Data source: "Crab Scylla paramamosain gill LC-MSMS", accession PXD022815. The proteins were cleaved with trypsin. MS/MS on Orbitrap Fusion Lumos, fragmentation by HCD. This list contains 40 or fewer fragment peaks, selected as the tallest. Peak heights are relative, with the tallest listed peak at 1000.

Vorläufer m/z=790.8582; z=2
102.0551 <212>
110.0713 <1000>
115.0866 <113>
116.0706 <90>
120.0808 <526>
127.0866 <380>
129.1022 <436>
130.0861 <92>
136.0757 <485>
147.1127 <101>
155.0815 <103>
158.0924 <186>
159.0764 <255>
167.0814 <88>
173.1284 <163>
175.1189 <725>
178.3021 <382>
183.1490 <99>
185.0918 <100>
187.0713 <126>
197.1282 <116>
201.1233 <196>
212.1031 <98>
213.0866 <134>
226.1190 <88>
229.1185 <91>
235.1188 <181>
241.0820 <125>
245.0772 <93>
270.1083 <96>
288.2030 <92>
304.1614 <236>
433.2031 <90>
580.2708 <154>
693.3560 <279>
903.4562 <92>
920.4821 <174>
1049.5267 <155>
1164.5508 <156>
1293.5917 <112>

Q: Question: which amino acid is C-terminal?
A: Arginine, i.e. R.

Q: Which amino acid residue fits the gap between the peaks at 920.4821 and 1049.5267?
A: Subtraction gives 129.0446, which matches the residue mass of glutamate (E) (129.0426).

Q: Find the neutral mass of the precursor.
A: A neutral mass of 1579.702 Da follows from (m/z − 1.00728) × 2.

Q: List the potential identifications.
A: TGEEDEQVLFEER (99%)

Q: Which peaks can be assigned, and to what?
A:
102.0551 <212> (immonium E)
110.0713 <1000> (?)
115.0866 <113> (?)
116.0706 <90> (?)
120.0808 <526> (immonium F)
127.0866 <380> (?)
129.1022 <436> (?)
130.0861 <92> (?)
136.0757 <485> (?)
147.1127 <101> (?)
155.0815 <103> (?)
158.0924 <186> (y1-NH3)
159.0764 <255> (b2)
167.0814 <88> (?)
173.1284 <163> (?)
175.1189 <725> (y1)
178.3021 <382> (?)
183.1490 <99> (?)
185.0918 <100> (?)
187.0713 <126> (?)
197.1282 <116> (?)
201.1233 <196> (?)
212.1031 <98> (?)
213.0866 <134> (?)
226.1190 <88> (?)
229.1185 <91> (?)
235.1188 <181> (?)
241.0820 <125> (?)
245.0772 <93> (?)
270.1083 <96> (b3-H2O)
288.2030 <92> (?)
304.1614 <236> (y2)
433.2031 <90> (y3)
580.2708 <154> (y4)
693.3560 <279> (y5)
903.4562 <92> (y7-NH3)
920.4821 <174> (y7)
1049.5267 <155> (y8)
1164.5508 <156> (y9)
1293.5917 <112> (y10)

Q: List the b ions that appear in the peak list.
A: b2.

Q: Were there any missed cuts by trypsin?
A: No, none.

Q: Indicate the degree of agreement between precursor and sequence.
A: Error +1.0 ppm vs. calculated m/z 790.8574.

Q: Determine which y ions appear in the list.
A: y1, y2, y3, y4, y5, y7, y8, y9 and y10.